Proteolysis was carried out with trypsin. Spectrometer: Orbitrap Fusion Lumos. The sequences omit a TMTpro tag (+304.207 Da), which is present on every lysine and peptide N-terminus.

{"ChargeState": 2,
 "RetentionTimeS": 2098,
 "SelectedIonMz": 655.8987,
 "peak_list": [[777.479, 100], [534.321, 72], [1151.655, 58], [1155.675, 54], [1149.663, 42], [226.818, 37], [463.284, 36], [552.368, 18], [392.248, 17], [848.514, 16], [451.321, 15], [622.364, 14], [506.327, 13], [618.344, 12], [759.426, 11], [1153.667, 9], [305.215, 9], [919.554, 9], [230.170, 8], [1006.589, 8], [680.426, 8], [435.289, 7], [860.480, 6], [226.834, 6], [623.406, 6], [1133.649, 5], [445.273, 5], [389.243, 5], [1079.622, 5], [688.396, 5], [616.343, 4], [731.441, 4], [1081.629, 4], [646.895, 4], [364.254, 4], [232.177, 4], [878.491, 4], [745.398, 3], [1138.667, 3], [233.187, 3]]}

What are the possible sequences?
SAAPGATK
Reliability: 0.99
Alternative assignments: none close

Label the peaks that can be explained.
whole tag	305.215
a1	364.254
y5^2	389.243
b1	392.248
a2	435.289
b2-H2O	445.273
y1	451.321
b2	463.284
a3	506.327
b3	534.321
y2	552.368
y3	623.406
prec-H2O^2	646.895
y4	680.426
b5	688.396
a6	731.441
b6	759.426
y5	777.479
y6	848.514
b7	860.480
y7	919.554